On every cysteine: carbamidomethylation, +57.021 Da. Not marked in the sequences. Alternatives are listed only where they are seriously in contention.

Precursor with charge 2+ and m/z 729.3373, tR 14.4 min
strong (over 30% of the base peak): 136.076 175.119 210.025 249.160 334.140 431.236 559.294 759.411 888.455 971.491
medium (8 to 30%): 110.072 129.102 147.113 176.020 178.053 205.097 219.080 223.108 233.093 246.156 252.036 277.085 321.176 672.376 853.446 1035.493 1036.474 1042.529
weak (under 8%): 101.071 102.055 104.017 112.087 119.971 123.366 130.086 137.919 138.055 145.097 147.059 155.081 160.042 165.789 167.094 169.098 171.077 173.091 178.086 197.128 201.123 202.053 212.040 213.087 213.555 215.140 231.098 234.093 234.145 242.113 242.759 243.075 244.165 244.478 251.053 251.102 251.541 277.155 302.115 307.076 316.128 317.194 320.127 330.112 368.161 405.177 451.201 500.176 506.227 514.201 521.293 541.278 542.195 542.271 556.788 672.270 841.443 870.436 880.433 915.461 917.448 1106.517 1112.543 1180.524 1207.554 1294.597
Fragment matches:
101.071,imm(Q)
102.055,imm(E)
112.087,imm(R-NH3)
136.076,imm(Y)
145.097,int(TA-CO)
155.081,int(TA-H2O)
173.091,int(TA)
175.119,y(1)
201.123,int(SI)
219.080,int(AM(ox))
223.108,a(2)
233.093,b(2)-H2O
246.156,y(2)
251.102,b(2)
277.085,int(M(ox)E)
302.115,int(TAM(ox)-H2O)
317.194,y(3)
320.127,int(TAM(ox))
334.140,b(3)-H2O
405.177,b(4)-H2O
431.236,y(5)
506.227,b(5)-CH4SO
542.271,y(6)-NH3
559.294,y(6)
672.376,y(7)
759.411,y(8)
870.436,y(9)-H2O
888.455,y(9)
971.491,y(10)-CH4SO
1035.493,y(10)
1042.529,y(11)-CH4SO
1106.517,y(11)
1207.554,y(12)
1294.597,y(13)
Putative IDs:
1) YSTAM(ox)ESIQGGAAR, near certain
Formula: C59H96N18O23S
Calculated monoisotopic mass: 1456.6616 Da
Precursor error: -1.1 ppm
Intensity explained: 60%
Bond coverage: 12 of 13
From protein: Phosphatidylinositol 4-phosphate 5-kinase type-1 gamma (PIP5K1C, O60331)
Taxon: Homo sapiens

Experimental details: Taxonomy: Homo sapiens. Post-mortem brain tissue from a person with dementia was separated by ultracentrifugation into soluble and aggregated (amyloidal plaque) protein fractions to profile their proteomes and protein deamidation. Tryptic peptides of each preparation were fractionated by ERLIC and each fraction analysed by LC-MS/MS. Sample details: run type: fraction series; material: post-mortem brain tissue; clinical group: dementia; fraction: ERLIC fraction 06. Fragmented using HCD.